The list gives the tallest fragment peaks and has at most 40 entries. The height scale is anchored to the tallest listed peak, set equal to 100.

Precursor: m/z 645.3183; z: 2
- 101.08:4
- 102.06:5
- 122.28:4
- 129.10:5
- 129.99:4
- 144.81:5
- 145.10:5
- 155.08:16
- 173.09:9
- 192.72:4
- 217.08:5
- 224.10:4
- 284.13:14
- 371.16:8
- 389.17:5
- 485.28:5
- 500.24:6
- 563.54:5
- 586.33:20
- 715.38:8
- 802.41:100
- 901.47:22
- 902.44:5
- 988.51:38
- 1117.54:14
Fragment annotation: {"485.28": "y4", "586.33": "y5", "715.38": "y6", "802.41": "y7", "901.47": "y8", "988.51": "y9", "1117.54": "y10", "173.09": "b2", "389.17": "b4", "155.08": "b2-H2O", "284.13": "b3-H2O", "371.16": "b4-H2O", "145.10": "a2", "217.08": "internal ES", "102.06": "imm E"}
Potential peptides: {"ATESVSETNPVR": "very strong, 99%"}
PTMs: none | Formula: C52H88N16O22 | Theoretical neutral mass: 1288.6259 Da | Bonds covered: 7 of 11 | Source protein: Maintenance of telomere capping protein 1 (BJF96_g9559, A0A2J8BQT1) | Order not fixed by the main ion series: A1-T2, N9-R12

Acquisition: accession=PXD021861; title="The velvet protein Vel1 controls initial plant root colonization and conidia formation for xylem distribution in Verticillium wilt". Organism of origin: Verticillium dahliae JR2. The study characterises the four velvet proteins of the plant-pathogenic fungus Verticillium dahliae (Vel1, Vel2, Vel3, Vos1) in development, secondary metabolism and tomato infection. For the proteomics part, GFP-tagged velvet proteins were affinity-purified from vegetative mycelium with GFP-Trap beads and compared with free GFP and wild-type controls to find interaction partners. Recorded for this sample: strain: JR2; material: mycelium; medium: potato dextrose medium; time: 72 h growth; extract: GFP-Trap affinity pull-down. The proteins underwent trypsin digestion. Source instrument: Q Exactive HF. Note that fragments of known charge are reported as if singly charged.